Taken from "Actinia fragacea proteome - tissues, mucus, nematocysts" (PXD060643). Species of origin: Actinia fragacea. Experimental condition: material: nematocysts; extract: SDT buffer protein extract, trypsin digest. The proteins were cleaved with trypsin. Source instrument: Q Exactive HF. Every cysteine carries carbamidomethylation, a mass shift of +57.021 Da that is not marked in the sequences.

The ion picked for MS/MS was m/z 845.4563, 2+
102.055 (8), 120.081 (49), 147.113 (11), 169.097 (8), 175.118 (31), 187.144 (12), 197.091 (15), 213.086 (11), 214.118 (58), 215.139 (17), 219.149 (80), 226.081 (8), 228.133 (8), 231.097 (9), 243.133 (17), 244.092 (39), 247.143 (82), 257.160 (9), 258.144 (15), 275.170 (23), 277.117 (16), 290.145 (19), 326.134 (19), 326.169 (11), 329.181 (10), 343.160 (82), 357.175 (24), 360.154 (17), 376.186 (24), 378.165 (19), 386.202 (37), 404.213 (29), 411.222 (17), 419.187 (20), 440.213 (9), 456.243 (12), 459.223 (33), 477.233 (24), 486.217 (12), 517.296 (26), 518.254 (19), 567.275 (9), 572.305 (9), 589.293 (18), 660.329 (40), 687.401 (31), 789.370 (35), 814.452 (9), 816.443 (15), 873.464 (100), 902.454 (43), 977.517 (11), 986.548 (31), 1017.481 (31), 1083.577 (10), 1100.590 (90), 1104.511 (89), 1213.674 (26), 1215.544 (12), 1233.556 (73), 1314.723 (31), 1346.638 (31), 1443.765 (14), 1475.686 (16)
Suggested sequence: VFETINLGEGLIEQK
Assignment confidence: confident, 99%
Modified residues: none; Molecular formula: C76H124N18O25; Monoisotopic mass: 1688.8985 Da; Mass error: -0.3 ppm; Protein match: Spectrin alpha chain, non-erythrocytic 1-like (LOC116308157, A0A6P8J9G7); Protein positions: 1552-1566; Observed mass: 1688.898 Da
Peak assignments: 873.464 -> y8, 1100.590 -> y10, 247.143 -> b2, 219.149 -> a2, 120.081 -> imm F, 244.092 -> internal-GEG, 386.202 -> y3-H2O, 459.223 -> b4-H2O, 687.401 -> y6, 1314.723 -> y12, 986.548 -> y9, 404.213 -> y3, 517.296 -> y4, 1213.674 -> y11, 357.175 -> internal-LGEG, 477.233 -> b4, 376.186 -> b3, 275.170 -> y2, 378.165 -> internal-FET, 215.139 -> internal-TI, 360.154 -> internal-FET-H2O, 243.133 -> internal-IE, 277.117 -> internal-FE, 258.144 -> y2-NH3, 816.443 -> y7, 1443.765 -> y13, 187.144 -> internal-TI-CO, 213.086 -> internal-ET-H2O, 147.113 -> y1, 329.181 -> internal-TIN, 257.160 -> y2-H2O, 572.305 -> b5-H2O, 231.097 -> internal-ET, 228.133 -> internal-IN, 102.055 -> imm E, 226.081 -> internal-GEG-H2O
Likely co-fragmented peptide: VNELESDLEAAVEDR/2 at m/z 844.90, with 175.118 -> y1, 214.118 -> b2, 290.145 -> y2, 343.160 -> b3, 419.187 -> y3, 456.243 -> b4, 518.254 -> y4, 589.293 -> y5, 660.329 -> y6, 789.370 -> y7, 902.454 -> y8, 1017.481 -> y9, 1104.511 -> y10, 1233.556 -> y11, 1346.638 -> y12, 1475.686 -> y13